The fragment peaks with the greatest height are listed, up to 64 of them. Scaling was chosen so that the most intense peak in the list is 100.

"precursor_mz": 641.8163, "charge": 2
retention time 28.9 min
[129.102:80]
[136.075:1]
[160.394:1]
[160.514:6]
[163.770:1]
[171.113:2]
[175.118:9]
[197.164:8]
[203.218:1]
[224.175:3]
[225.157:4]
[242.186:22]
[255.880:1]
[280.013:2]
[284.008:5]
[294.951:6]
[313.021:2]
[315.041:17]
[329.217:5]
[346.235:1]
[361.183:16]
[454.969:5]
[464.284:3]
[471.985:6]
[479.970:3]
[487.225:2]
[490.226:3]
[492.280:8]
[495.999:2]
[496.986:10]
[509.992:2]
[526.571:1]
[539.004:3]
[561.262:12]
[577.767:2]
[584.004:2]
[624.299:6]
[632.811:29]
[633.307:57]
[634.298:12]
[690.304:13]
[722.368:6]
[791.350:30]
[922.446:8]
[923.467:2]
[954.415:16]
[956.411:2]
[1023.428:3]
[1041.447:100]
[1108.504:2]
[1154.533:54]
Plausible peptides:
  KLSYTEAEGER | confident, 99%
Modified residues: none | Molecular formula: C54H87N15O21 | Mass error: -1.6 ppm | Matched intensity: 68% | Species: Homo sapiens | Observed mass: 1281.618 Da | Order taken from the database: G9-E10
Marked peaks: y1 = 175.12; y3 = 361.18; y4 = 490.23; y5 = 561.26; y6 = 690.30; y7 = 791.35; y8 = 954.42; y9 = 1041.45; y10 = 1154.53; y10²⁺ = 577.77; b2 = 242.19; b3 = 329.22; b4 = 492.28; b6 = 722.37; b8 = 922.45; b10 = 1108.50; y9-H2O = 1023.43; b2-H2O = 224.18; b2-NH3 = 225.16; a4 = 464.28; p-H2O²⁺ = 632.81; p-NH3²⁺ = 633.31; imm(Y) = 136.08

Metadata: Sample source (organism): Homo sapiens. Tandem mass spectra were obtained by HCD.